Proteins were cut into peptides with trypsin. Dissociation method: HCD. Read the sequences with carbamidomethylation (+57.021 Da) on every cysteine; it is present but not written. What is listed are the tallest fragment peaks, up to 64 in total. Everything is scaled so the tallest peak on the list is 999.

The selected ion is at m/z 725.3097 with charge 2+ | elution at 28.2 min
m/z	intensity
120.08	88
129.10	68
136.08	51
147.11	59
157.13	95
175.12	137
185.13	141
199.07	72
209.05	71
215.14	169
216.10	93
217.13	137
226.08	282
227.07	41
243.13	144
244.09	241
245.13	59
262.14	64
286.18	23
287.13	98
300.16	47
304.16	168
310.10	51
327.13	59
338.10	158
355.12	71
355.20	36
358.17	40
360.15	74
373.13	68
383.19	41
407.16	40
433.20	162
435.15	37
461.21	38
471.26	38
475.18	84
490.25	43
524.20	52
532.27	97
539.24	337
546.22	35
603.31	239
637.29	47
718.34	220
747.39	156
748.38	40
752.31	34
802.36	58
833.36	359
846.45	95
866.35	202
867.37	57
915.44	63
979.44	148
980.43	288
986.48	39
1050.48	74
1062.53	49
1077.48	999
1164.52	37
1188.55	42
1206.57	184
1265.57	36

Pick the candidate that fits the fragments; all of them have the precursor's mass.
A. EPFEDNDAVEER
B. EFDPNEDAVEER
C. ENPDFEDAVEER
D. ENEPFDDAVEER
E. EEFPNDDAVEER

Answer: D
b and y ions that find a matching peak: 6 for A, 6 for B, 7 for C, 12 for D and 7 for E.

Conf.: 99%
Peak identities:
120.08	imm. F
175.12	y1
216.10	a2
217.13	internal PF-CO
226.08	b2-H2O
227.07	b2-NH3
244.09	b2
245.13	internal PF
287.13	y2-NH3
300.16	internal AVE
304.16	y2
355.12	b3-H2O
360.15	internal PFD
373.13	b3
433.20	y3
475.18	internal PFDD
532.27	y4
539.24	y9++
546.22	internal PFDDA
603.31	y5
718.34	y6
833.36	y7
980.43	y8
1077.48	y9